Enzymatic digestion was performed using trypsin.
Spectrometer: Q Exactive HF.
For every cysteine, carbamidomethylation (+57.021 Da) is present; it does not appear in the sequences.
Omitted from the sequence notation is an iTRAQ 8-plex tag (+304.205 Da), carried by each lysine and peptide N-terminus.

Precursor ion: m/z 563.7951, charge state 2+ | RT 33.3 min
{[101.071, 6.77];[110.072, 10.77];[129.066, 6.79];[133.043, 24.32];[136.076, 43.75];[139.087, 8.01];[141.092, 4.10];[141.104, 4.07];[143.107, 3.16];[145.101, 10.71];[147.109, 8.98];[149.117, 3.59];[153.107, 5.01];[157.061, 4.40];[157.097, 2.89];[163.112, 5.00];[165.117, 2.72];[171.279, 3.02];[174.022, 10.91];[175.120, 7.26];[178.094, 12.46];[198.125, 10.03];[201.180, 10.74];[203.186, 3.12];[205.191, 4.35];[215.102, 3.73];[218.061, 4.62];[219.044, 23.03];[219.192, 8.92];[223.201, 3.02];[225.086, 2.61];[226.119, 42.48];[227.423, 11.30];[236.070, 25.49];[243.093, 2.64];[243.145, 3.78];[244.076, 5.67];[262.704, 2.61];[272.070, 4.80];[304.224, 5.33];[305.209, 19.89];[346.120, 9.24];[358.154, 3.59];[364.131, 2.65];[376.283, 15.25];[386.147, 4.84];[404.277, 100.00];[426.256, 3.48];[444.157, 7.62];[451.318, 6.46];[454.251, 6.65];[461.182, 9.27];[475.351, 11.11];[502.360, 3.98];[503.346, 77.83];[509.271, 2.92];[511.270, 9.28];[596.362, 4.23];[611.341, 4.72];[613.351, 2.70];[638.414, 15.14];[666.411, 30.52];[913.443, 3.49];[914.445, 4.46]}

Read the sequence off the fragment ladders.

The precursor sits at m/z 563.7951 with charge 2+, so the neutral mass is 1125.576 Da.

y ladder (C-terminus first), start = water + proton (19.018):
y2 236.070: +217.052 = possibly C(+57.02) + G
y3 364.131: +128.061 = Q
y4 461.182: +97.051 = P
Last y ion to whole peptide (MH+): 665.40 = residues not identified by this step

Reading from the N-terminal end, the b series starts at a proton (1.007):
b1 404.277: +403.270 = V with the terminal +304.21
b2 503.346: +99.069 = V
b3 666.411: +163.065 = Y

Sequence with mass gaps: VVYPQ[gap 217.052].

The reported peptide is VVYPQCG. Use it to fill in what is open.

217.052 = C[Carbamidomethyl]G (calculated 217.052)
The whole peptide comes to 1125.580 Da, against 1125.576 measured.

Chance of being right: 90%
Ion assignments: 101.071 [immonium Q] | 133.043 [immonium C(cam)] | 136.076 [immonium Y] | 198.125 [int(PQ-CO)] | 218.061 [y2-H2O] | 226.119 [int(PQ)] | 236.070 [y2] | 346.120 [y3-H2O] | 364.131 [y3] | 376.283 [a1] | 386.147 [int(PQC)] | 404.277 [b1] | 444.157 [y4-NH3] | 461.182 [y4] | 475.351 [a2] | 503.346 [b2] | 638.414 [a3] | 666.411 [b3]